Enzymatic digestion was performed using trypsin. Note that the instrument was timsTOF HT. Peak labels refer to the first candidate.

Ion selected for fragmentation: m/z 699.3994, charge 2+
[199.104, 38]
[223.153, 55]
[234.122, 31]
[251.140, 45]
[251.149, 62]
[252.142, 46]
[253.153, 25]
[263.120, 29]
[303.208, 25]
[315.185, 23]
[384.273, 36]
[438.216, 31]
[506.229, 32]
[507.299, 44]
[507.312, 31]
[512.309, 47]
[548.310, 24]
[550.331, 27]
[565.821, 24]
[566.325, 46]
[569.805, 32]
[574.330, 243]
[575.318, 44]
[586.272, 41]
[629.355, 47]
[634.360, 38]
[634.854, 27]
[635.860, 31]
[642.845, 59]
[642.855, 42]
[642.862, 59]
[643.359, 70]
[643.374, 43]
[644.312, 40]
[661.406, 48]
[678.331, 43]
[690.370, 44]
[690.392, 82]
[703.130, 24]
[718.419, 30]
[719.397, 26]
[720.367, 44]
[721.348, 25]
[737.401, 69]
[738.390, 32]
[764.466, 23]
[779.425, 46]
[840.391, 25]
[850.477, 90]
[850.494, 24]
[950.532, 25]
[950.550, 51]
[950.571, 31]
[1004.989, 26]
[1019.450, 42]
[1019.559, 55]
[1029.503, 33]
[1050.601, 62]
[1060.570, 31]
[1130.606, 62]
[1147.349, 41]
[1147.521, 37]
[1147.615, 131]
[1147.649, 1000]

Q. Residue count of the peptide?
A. Number of residues: 12.

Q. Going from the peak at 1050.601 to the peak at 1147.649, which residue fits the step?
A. The gap equals 97.048 and corresponds to proline (P), which has a residue mass of 97.053.

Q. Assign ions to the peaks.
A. [(303.208, "y2"), (507.299, "y4"), (737.401, "y6"), (850.477, "y7"), (1050.601, "y9"), (1147.649, "y10"), (574.330, "y10²⁺"), (642.855, "y11²⁺"), (251.149, "b2"), (548.310, "b5"), (661.406, "b6"), (719.397, "y6-H2O"), (720.367, "y6-NH3"), (1130.606, "y10-NH3"), (565.821, "y10-NH3²⁺"), (223.153, "a2"), (690.392, "precursor-H2O²⁺"), (512.309, "int PTVIT")]

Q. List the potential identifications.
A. IHPTVITEGFRK
Chance of being right: 0.99

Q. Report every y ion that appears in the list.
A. y2, y4, y6, y7, y9, y10 and y11.

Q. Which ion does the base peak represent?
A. m/z 1147.649, ion y10, the last 10 residues (PTVITEGFRK), charge 1+.

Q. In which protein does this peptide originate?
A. Thermosome subunit alpha (NEF87_003649, A0ABY6HV21), residues 119 to 130.